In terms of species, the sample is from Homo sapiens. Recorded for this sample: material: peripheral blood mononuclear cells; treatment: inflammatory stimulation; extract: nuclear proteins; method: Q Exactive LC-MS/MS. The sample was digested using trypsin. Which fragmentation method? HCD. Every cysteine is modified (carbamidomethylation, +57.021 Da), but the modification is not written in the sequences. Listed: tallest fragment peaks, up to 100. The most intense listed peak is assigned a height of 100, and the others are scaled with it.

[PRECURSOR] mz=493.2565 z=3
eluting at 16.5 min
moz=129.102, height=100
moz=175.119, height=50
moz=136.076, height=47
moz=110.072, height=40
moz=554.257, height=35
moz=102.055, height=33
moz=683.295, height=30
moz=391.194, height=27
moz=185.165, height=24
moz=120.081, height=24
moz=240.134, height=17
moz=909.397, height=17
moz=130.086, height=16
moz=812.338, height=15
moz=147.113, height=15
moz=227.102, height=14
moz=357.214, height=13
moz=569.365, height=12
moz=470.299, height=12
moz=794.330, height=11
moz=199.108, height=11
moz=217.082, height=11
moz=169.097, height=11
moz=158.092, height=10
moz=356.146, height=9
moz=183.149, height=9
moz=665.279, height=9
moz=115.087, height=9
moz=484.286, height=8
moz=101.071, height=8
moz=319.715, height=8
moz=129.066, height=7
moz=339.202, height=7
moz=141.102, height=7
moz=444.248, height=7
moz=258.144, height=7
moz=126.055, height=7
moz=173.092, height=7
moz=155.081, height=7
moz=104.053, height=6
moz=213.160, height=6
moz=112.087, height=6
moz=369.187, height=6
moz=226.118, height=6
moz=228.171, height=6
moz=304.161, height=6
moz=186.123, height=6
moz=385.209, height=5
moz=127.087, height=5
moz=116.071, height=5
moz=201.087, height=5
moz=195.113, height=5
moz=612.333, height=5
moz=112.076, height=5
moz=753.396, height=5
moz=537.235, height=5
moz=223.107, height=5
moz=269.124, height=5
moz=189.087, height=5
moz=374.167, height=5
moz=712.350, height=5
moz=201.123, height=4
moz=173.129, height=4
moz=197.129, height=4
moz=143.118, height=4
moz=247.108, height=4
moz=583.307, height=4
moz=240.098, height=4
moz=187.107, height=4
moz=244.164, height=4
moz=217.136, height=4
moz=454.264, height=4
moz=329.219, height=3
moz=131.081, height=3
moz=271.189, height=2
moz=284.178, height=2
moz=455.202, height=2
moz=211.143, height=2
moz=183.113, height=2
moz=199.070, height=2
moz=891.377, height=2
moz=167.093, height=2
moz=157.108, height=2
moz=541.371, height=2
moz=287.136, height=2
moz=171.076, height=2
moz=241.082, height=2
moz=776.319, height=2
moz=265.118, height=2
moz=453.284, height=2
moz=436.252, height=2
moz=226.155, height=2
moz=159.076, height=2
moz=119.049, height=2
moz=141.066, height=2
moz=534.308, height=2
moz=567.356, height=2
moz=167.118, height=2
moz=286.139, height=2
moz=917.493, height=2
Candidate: LVKEVPEEYSER
Estimated confidence: high
Formula: C65H104N16O23
Monoisotopic mass: 1476.7460 Da
Error: +1.1 ppm
Matched intensity: 42%
Backbone bonds with an ion: 9 of 11
Taxon: Homo sapiens
Residues whose order the peaks leave open: L1-V2, K3-E4
Ions assigned: 175.119: y_1+; 304.161: y_2+; 391.194: y_3+; 554.257: y_4+; 683.295: y_5+; 812.338: y_6+; 909.397: y_7+; 455.202: y_7++; 213.160: b_2+; 470.299: b_4+; 569.365: b_5+; 157.108: y_1-H2O+; 158.092: y_1-NH3+; 287.136: y_2-NH3+; 374.167: y_3-NH3+; 537.235: y_4-NH3+; 794.330: y_6-H2O+; 891.377: y_7-H2O+; 185.165: a_2+; 541.371: a_5+; 339.202: internal VKE-H2O; 356.146: internal PEE; 357.214: internal VKE; 454.264: internal KEVP; 102.055: E immonium; 112.087: R-NH3 immonium; 136.076: Y immonium